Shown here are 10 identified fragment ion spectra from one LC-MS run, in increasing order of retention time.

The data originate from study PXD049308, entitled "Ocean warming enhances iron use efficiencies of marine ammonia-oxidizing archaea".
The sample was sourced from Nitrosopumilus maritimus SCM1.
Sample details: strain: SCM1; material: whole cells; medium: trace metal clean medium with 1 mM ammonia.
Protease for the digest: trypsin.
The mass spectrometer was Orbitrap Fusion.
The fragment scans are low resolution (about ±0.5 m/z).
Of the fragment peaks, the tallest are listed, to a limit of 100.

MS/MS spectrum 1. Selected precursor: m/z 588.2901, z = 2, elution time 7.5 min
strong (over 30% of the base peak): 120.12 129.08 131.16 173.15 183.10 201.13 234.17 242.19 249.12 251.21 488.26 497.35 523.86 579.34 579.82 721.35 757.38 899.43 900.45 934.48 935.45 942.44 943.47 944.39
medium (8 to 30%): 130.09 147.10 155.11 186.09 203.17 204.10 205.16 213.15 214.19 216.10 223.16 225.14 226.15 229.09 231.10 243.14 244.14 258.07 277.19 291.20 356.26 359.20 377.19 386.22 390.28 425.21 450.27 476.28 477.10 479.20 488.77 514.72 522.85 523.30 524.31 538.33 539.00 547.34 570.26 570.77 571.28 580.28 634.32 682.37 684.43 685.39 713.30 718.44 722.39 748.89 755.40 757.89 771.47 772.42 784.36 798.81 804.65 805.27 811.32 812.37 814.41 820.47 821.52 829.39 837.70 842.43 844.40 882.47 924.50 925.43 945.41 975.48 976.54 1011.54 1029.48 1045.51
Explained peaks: immonium F = 120.12 | y1-H2O = 129.08 | y1 = 147.10 | a2 = 173.15 | b2-H2O = 183.10 | b2 = 201.13 | y2 = 234.17 | b3 = 258.07 | y4 = 476.28 | y9(2+) = 488.26 | y10(2+) = 523.86 | y5 = 547.34 | prec-H2O(2+) = 579.34 | b7-H2O = 682.37 | y6 = 684.43 | y7 = 771.47 | y7+i = 772.42 | b8-H2O = 811.32 | b8-H2O+i = 812.37 | b8 = 829.39 | b9-H2O = 924.50 | b9 = 942.44 | y9 = 975.48 | y9+i = 976.54 | b10-H2O = 1011.54 | b10 = 1029.48
Best hit: EAGFSHAEISK 0.99
Precursor mass error: +3.2 ppm | Stretches of unproven order: none

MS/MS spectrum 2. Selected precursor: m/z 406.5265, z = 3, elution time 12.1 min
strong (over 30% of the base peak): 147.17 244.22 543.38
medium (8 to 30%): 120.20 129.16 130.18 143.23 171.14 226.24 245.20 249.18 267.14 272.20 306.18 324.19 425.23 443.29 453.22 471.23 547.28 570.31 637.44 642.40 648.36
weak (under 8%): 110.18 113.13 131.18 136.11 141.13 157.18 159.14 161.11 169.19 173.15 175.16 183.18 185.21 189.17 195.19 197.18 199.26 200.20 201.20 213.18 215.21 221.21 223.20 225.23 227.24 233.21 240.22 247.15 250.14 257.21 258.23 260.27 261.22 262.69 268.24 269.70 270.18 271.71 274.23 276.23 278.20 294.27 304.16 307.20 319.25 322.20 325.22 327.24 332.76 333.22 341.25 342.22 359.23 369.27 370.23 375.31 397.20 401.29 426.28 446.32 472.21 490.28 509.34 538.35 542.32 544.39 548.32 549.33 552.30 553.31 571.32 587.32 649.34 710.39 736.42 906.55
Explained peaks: immonium H = 110.18 | immonium F = 120.20 | y1-H2O = 129.16 | y1 = 147.17 | y2-H2O = 226.24 | y2 = 244.22 | b2-H2O = 249.18 | b2 = 267.14 | b3-H2O = 306.18 | b3 = 324.19 | y3-H2O = 341.25 | y3 = 359.23 | a4 = 443.29 | b4-H2O = 453.22 | b4 = 471.23 | b4+i = 472.21 | y4 = 490.28 | y5 = 547.28 | y5+i = 548.32 | b5 = 570.31 | b5+i = 571.32 | y6 = 648.36 | y6+i = 649.34
Best hit: EHGFVTGMDPK 0.99
Precursor mass error: +2.5 ppm | Stretches of unproven order: E1-H2

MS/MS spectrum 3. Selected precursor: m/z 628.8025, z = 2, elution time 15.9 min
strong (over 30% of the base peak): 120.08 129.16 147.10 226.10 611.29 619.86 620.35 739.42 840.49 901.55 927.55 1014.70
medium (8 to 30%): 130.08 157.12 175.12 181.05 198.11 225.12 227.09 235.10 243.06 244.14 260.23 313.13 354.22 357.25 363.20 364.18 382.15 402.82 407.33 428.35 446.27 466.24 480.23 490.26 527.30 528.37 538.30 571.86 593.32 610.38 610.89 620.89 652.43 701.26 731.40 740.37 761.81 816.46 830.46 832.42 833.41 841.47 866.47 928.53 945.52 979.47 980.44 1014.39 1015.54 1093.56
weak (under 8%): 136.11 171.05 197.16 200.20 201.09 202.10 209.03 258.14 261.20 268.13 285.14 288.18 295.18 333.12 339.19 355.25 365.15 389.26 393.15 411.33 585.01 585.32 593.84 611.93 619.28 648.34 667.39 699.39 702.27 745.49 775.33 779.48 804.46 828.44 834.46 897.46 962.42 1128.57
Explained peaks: immonium F = 120.08 | y1-H2O = 129.16 | y1 = 147.10 | b2-H2O = 225.12 | b2-NH3 = 226.10 | b2 = 243.06 | y2 = 260.23 | b3-NH3 = 313.13 | y3 = 407.33 | a5 = 490.26 | y4 = 538.30 | prec-H2O(2+) = 619.86 | y5 = 652.43 | b7-H2O = 701.26 | y6 = 739.42 | y6+i = 740.37 | b8-H2O = 832.42 | y7 = 840.49 | y7+i = 841.47 | y8 = 927.55 | y8+i = 928.53 | b9-H2O = 979.47 | y9 = 1014.70 | y9+i = 1015.54 | b10-NH3 = 1093.56 | y10 = 1128.57
Best hit: QNSSTSNMFIK 0.99
Precursor mass error: +3.0 ppm | Stretches of unproven order: none

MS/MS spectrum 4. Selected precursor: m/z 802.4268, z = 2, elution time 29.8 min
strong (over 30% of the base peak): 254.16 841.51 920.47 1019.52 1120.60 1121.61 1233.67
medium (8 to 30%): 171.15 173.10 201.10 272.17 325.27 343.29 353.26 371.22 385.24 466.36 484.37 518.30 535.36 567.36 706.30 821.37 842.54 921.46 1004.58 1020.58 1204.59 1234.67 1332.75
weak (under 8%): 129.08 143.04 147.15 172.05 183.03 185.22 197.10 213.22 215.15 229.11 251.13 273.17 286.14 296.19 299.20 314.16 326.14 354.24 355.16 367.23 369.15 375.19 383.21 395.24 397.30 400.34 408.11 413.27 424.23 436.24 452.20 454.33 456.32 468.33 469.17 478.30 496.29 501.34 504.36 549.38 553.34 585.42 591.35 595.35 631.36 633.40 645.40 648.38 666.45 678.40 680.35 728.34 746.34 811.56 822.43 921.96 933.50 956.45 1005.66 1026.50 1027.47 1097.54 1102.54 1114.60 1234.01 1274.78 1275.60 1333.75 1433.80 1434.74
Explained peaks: y1 = 147.15 | b2 = 171.15 | b3-H2O = 254.16 | b3 = 272.17 | a4 = 343.29 | b4-H2O = 353.26 | b4 = 371.22 | y3 = 375.19 | a5 = 456.32 | b5-H2O = 466.36 | b5 = 484.37 | y4 = 504.36 | b6-H2O = 567.36 | b6 = 585.42 | y5 = 591.35 | b7-H2O = 666.45 | y6 = 706.30 | y7 = 821.37 | y7+i = 822.43 | y8 = 920.47 | y8+i = 921.46 | y9 = 1019.52 | y9+i = 1020.58 | y10-H2O = 1102.54 | y10 = 1120.60 | y10+i = 1121.61 | y11 = 1233.67 | y12 = 1332.75 | y12+i = 1333.75 | y13 = 1433.80 | y13+i = 1434.74
Best hit: VATVITVVDDSEVEK 0.99
Precursor mass error: +2.4 ppm | Stretches of unproven order: V1-A2, V13-E14

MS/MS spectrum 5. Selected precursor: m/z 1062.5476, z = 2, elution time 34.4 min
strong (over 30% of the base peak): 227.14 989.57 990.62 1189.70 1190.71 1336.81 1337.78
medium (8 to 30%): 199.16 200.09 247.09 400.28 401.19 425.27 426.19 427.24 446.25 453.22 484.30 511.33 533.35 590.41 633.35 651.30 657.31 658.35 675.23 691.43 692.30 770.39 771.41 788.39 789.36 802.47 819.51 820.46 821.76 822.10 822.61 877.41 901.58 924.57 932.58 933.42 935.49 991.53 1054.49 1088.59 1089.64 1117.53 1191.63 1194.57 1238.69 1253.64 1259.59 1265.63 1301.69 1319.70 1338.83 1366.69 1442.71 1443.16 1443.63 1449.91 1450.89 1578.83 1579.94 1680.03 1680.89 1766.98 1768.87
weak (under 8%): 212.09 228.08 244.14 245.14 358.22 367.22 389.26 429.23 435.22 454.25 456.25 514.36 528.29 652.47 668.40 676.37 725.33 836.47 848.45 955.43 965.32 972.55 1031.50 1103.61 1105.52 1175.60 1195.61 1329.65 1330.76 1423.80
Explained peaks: b3-H2O = 212.09 | b4 = 358.22 | y3 = 389.26 | y4-NH3 = 429.23 | y4 = 446.25 | b6-H2O = 528.29 | y5 = 533.35 | y6 = 590.41 | b7-H2O = 657.31 | b7 = 675.23 | y7 = 691.43 | y7+i = 692.30 | y14(2+) = 725.33 | b8-H2O = 770.39 | b8 = 788.39 | y8-NH3 = 802.47 | y8 = 819.51 | y8+i = 820.46 | y9 = 932.58 | y9+i = 933.42 | b9 = 935.49 | y10-NH3 = 972.55 | y10 = 989.57 | y10+i = 990.62 | y11 = 1088.59 | b11-H2O = 1117.53 | b12-NH3 = 1175.60 | y12 = 1189.70 | y12+i = 1190.71 | y13-NH3 = 1319.70 | y13 = 1336.81 | y13+i = 1337.78 | y14 = 1449.91 | y14+i = 1450.89 | y15 = 1578.83 | y16 = 1680.03 | y17 = 1766.98
Best hit: GTAQSTEIFTVGLQTGSGEIK 0.99
Precursor mass error: +2.8 ppm | Stretches of unproven order: G1-Q4, E19-K21

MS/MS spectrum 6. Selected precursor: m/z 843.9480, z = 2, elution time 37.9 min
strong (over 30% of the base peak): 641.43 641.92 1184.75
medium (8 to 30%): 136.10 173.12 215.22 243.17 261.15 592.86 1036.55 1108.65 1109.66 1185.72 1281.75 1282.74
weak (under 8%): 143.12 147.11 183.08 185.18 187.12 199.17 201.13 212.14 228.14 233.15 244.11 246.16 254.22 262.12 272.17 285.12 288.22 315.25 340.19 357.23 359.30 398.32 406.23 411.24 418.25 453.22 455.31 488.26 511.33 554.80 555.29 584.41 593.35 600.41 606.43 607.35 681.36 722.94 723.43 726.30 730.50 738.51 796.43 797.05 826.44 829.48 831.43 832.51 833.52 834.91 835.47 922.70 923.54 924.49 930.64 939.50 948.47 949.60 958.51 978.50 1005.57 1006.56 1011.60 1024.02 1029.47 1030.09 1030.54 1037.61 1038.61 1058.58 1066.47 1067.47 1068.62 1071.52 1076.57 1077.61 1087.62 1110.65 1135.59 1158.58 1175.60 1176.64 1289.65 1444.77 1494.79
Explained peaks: immonium Y = 136.10 | y1 = 147.11 | a2 = 215.22 | b2 = 243.17 | y2 = 246.16 | y3 = 359.30 | b3 = 406.23 | y4 = 488.26 | y5-NH3 = 584.41 | y10(2+) = 592.86 | b5 = 600.41 | y11(2+) = 641.43 | y12(2+) = 722.94 | y6 = 730.50 | y7 = 829.48 | b8-H2O = 939.50 | y8 = 958.51 | a9 = 1058.58 | y9 = 1087.62 | y10 = 1184.75 | y10+i = 1185.72 | y11 = 1281.75 | y11+i = 1282.74 | y12 = 1444.77
Best hit: LEYPPEEVELEIVK 0.99
Precursor mass error: +3.0 ppm | Stretches of unproven order: L1-E2, E9-L10

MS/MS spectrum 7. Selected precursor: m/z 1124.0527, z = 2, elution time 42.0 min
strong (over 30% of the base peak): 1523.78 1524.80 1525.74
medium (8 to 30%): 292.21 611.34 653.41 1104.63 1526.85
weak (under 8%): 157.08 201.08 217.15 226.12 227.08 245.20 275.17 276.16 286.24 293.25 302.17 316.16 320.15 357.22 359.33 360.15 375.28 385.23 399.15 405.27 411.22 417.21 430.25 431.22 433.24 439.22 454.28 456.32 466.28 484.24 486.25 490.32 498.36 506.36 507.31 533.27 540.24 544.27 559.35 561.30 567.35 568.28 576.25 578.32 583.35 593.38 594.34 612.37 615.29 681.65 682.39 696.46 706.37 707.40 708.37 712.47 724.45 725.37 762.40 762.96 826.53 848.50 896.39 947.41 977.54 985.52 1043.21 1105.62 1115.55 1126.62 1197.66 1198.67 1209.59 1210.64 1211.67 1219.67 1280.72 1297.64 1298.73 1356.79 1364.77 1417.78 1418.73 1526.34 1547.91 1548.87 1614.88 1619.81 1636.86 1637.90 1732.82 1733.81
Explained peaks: y1-H2O = 157.08 | y2-NH3 = 245.20 | b2-NH3 = 275.17 | b2 = 292.21 | y3-H2O = 357.22 | y3 = 375.28 | a3 = 411.22 | b3 = 439.22 | y4 = 490.32 | b4 = 540.24 | y5-NH3 = 544.27 | y5 = 561.30 | a5 = 583.35 | b5-H2O = 593.38 | b5 = 611.34 | a6 = 696.46 | b6-H2O = 706.37 | b6-NH3 = 707.40 | b6-NH3+i = 708.37 | b6 = 724.45 | y8 = 848.50 | y9-H2O = 977.54 | y12 = 1210.64 | y12+i = 1211.67 | y13-NH3 = 1280.72 | y13 = 1297.64 | y15 = 1523.78 | y16-NH3 = 1619.81 | y16 = 1636.86
Best hit: YQFTAIPESGGTFSVTADISR 0.99
Precursor mass error: +2.4 ppm | Stretches of unproven order: Y1-Q2, P7-E8, G10-F13, S14-T16, I19-R21

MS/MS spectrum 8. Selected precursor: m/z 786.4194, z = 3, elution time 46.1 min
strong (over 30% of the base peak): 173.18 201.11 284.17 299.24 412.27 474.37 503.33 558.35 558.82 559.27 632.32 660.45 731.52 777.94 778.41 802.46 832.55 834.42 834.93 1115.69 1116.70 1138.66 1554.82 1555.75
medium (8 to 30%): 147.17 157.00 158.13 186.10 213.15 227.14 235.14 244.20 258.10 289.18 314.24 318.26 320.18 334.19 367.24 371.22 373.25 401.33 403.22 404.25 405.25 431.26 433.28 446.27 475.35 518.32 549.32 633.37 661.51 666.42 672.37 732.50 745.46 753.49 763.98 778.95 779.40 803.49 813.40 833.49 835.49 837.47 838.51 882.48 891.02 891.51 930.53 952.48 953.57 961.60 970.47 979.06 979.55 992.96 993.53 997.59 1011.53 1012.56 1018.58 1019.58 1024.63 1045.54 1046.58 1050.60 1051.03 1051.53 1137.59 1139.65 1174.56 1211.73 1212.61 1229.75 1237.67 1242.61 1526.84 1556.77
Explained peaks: a2 = 173.18 | b2 = 201.11 | b3 = 314.24 | b4 = 401.33 | y4 = 474.37 | y11(2+) = 558.35 | y6 = 660.45 | y6+i = 661.51 | b7-H2O = 666.42 | y7 = 731.52 | y7+i = 732.50 | y8 = 832.55 | y8+i = 833.49 | y16(2+) = 837.47 | y18(2+) = 930.53 | y9 = 961.60 | y19(2+) = 979.06 | b10-H2O = 997.59 | y10 = 1018.58 | y10+i = 1019.58 | y11 = 1115.69 | y11+i = 1116.70 | y12-H2O = 1211.73 | y12-H2O+i = 1212.61 | y12 = 1229.75 | b12 = 1242.61 | y15 = 1526.84
Best hit: SILSPADFPSLNPGETASVSVLR 0.99
Precursor mass error: +3.8 ppm | Stretches of unproven order: S1-I2, A6-D7, P9-L11, S18-V19, S20-R23

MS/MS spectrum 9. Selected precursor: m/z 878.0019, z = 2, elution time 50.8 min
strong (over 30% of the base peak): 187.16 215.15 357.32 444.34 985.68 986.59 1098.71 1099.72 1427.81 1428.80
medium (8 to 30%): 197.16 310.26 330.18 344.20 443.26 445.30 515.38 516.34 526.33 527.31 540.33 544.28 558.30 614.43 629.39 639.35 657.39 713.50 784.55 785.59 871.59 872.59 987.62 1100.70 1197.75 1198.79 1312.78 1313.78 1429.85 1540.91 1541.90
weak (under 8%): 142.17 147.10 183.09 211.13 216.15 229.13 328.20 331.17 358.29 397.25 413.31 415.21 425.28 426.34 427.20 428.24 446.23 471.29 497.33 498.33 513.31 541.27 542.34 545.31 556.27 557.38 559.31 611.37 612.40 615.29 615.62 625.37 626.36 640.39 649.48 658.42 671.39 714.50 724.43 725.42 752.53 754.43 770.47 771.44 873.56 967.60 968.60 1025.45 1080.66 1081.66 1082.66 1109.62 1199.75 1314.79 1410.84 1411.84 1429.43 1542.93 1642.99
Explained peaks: y1 = 147.10 | a2 = 187.16 | b2-H2O = 197.16 | b2 = 215.15 | b3-H2O = 310.26 | b3 = 328.20 | y3 = 357.32 | y3+i = 358.29 | a4 = 415.21 | b4-H2O = 425.28 | y4-H2O = 426.34 | b4 = 443.26 | y4 = 444.34 | y5-H2O = 497.33 | y5 = 515.38 | b5-H2O = 540.33 | b5 = 558.30 | b5+i = 559.31 | y6 = 614.43 | y6+i = 615.29 | a6 = 629.39 | b6-H2O = 639.35 | b6 = 657.39 | b6+i = 658.42 | y7 = 713.50 | b7-H2O = 752.53 | b7 = 770.47 | y8 = 784.55 | y8+i = 785.59 | y9 = 871.59 | y10-H2O = 967.60 | y10-NH3 = 968.60 | y10 = 985.68 | y10+i = 986.59 | y11-H2O = 1080.66 | y11-NH3 = 1081.66 | y11-NH3+i = 1082.66 | y11 = 1098.71 | y11+i = 1099.72 | y12 = 1197.75 | y12+i = 1198.79 | y13 = 1312.78 | y13+i = 1313.78 | y14-NH3 = 1410.84 | y14-NH3+i = 1411.84 | y14 = 1427.81 | y15 = 1540.91
Best hit: ITIDDVLNSAVVASPLK 0.99
Precursor mass error: +3.8 ppm | Stretches of unproven order: I1-T2, P15-L16

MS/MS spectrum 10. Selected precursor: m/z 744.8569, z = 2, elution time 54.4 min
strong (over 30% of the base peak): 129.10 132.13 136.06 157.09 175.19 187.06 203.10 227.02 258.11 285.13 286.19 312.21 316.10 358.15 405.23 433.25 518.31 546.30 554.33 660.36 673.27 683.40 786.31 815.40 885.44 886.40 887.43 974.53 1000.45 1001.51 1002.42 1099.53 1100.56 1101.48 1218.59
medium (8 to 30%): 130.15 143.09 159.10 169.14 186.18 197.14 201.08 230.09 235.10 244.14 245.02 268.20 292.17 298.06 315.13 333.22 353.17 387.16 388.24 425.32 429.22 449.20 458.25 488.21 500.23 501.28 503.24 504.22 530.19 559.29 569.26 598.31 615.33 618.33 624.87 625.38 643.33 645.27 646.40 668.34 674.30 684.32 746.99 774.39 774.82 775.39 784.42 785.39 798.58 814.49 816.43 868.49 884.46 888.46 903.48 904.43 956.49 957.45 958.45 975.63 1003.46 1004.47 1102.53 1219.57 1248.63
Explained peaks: immonium Y = 136.06 | y1-H2O = 157.09 | y1 = 175.19 | b3 = 429.22 | y4 = 503.24 | a4 = 530.19 | y5-NH3 = 615.33 | a5 = 645.27 | b5 = 673.27 | b5+i = 674.30 | b6 = 786.31 | b9 = 1100.56 | b9+i = 1101.48
Best hit: QHYEDLAENLTR 0.90
Precursor mass error: -0.8 ppm | Stretches of unproven order: Q1-Y3, E4-D5, A7-E8, L10-T11